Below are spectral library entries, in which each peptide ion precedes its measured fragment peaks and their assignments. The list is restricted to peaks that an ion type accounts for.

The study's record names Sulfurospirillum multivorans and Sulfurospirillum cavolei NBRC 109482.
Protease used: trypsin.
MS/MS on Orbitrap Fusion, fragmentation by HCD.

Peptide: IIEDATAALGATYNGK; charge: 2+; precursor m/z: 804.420
129.066: 0.08 int. GA, 129.102: 0.11 y(1)-H2O+, 136.076: 0.30 imm(Y),
157.134: 0.10 int. AL-CO, 185.129: 0.07 int. AL, 199.181: 1.00 a(2)+,
204.134: 0.13 y(2)+, 227.175: 0.48 b(2)+, 243.134: 0.08 int. IE,
245.077: 0.06 int. ED, 301.151: 0.07 y(3)-NH3+, 316.114: 0.11 int. EDA,
318.177: 0.24 y(3)+, 356.218: 0.08 b(3)+, 358.161: 0.13 int. IED,
429.198: 0.18 int. IEDA, 464.214: 0.06 y(4)-NH3+, 471.244: 0.12 b(4)+,
481.241: 0.24 y(4)+, 565.262: 0.06 y(5)-NH3+, 582.289: 0.29 y(5)+,
625.320: 0.06 b(6)-H2O+, 653.326: 0.18 y(6)+, 696.358: 0.07 b(7)-H2O+,
710.348: 0.88 y(7)+, 767.395: 0.07 b(8)-H2O+, 785.406: 0.08 b(8)+,
823.432: 0.53 y(8)+, 894.469: 0.57 y(9)+, 965.506: 0.45 y(10)+,
1066.556: 0.45 y(11)+, 1137.591: 0.17 y(12)+, 1252.619: 0.22 y(13)+,
1363.651: 0.09 y(14)-H2O+, 1381.661: 0.39 y(14)+
Conf.: 99%

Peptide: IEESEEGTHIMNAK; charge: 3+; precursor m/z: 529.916
110.071: 0.08 imm(H), 129.102: 0.44 y(1)-H2O+, 130.086: 0.13 y(1)-NH3+,
147.113: 0.28 y(1)+, 189.087: 0.12 int. ES-CO, 199.071: 0.16 int. ES-H2O,
215.139: 1.00 a(2)+, 217.082: 0.21 int. ES, 218.150: 0.19 y(2)+,
231.098: 0.16 int. EE-CO, 241.082: 0.16 int. EE-H2O, 243.134: 0.57 b(2)+,
259.092: 0.19 int. EE, 315.166: 0.07 y(3)-NH3+, 328.114: 0.20 int. EES-H2O,
332.193: 0.20 y(3)+, 346.125: 0.12 int. EES, 357.192: 0.07 y(6)++,
436.227: 0.11 y(8)++, 463.234: 0.40 y(4)+, 491.743: 0.12 y(9)-H2O++,
500.748: 0.14 y(9)++, 556.264: 0.13 y(10)-H2O++, 565.270: 0.11 y(10)++,
576.318: 0.24 y(5)+, 599.781: 0.07 y(11)-H2O++, 608.786: 0.44 y(11)++,
664.302: 0.37 y(12)-H2O++, 673.307: 0.33 y(12)++, 713.378: 0.27 y(6)+,
728.824: 0.29 y(13)-H2O++, 737.829: 0.27 y(13)++, 814.426: 0.11 y(7)+,
871.447: 0.40 y(8)+, 982.479: 0.05 y(9)-H2O+, 1000.489: 0.21 y(9)+,
1129.531: 0.08 y(10)+, 1216.564: 0.13 y(11)+
Conf.: 99%

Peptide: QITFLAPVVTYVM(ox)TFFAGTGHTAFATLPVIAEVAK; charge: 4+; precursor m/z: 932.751
120.081: 0.18 imm(F), 129.102: 0.10 y(1)-H2O+, 136.076: 0.49 imm(Y),
169.133: 0.13 int. PV-CO, 197.128: 0.31 int. PV, 214.155: 0.26 a(2)+,
218.150: 0.08 y(2)+, 242.150: 0.15 b(2)+, 268.165: 0.07 int. APV,
310.212: 0.09 int. LPV, 326.171: 0.09 b(3)-NH3+, 362.207: 0.08 int. ITF,
413.755: 0.17 y(8)++, 433.245: 0.08 int. TFLA, 472.255: 0.08 b(4)-H2O+,
473.239: 0.23 b(4)-NH3+, 510.293: 0.10 int. PVIAE, 517.298: 0.17 y(5)+,
586.322: 0.18 b(5)-NH3+, 603.352: 0.12 b(5)+, 630.383: 0.13 y(6)+,
656.377: 0.21 b(6)-H2O+, 657.361: 0.08 b(6)-NH3+, 674.387: 0.33 b(6)+,
826.504: 1.00 y(8)+, 870.508: 0.13 b(8)+, 891.991: 0.08 y(18)++,
927.511: 0.11 y(19)++, 939.589: 0.09 y(9)+, 969.577: 0.07 b(9)+,
1001.043: 0.19 y(20)++, 1040.636: 0.17 y(10)+, 1052.616: 0.14 b(10)-H2O+,
1070.624: 0.09 b(10)+, 1074.580: 0.13 y(21)++, 1075.081: 0.23 y(21)++ iso1,
1111.672: 0.11 y(11)+, 1125.103: 0.15 y(22)++, 1125.604: 0.23 y(22)++ iso1,
1166.617: 0.12 y(23)-CH4SO++, 1190.116: 0.11 y(23)-NH3++, 1198.620: 0.18 y(23)++,
1248.156: 0.15 y(24)++, 1258.741: 0.10 y(12)+
Conf.: 99%

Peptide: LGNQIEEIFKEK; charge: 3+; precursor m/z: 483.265
129.102: 1.00 y(1)-H2O+, 130.086: 0.06 y(1)-NH3+, 143.118: 0.06 a(2)+,
147.113: 0.11 y(1)+, 171.113: 0.10 b(2)+, 172.072: 0.07 int. GN,
214.155: 0.03 int. QI-CO, 215.139: 0.04 int. IE-CO, 242.150: 0.03 int. QI,
243.109: 0.10 int. NQ, 243.134: 0.04 int. IE, 258.145: 0.08 y(2)-H2O+,
259.093: 0.05 int. EE, 276.156: 0.09 y(2)+, 276.171: 0.10 int. FK,
285.156: 0.05 b(3)+, 300.131: 0.15 int. GNQ, 372.177: 0.05 int. IEE,
396.188: 0.05 b(4)-NH3+, 404.251: 0.12 y(3)+, 405.214: 0.03 int. FKE,
413.215: 0.11 b(4)+, 452.743: 0.07 y(7)-H2O++, 461.749: 0.03 y(7)++,
518.296: 0.04 y(8)++, 533.310: 0.04 y(4)-H2O+, 551.320: 0.24 y(4)+,
573.315: 0.06 y(9)-H2O++, 573.808: 0.08 y(9)-NH3++, 639.342: 0.03 y(10)++,
659.340: 0.06 y(11)-NH3++, 664.405: 0.11 y(5)+, 667.853: 0.13 y(11)++,
793.448: 0.14 y(6)+, 904.480: 0.06 y(7)-H2O+, 922.491: 0.26 y(7)+,
1035.575: 0.12 y(8)+
Conf.: 99%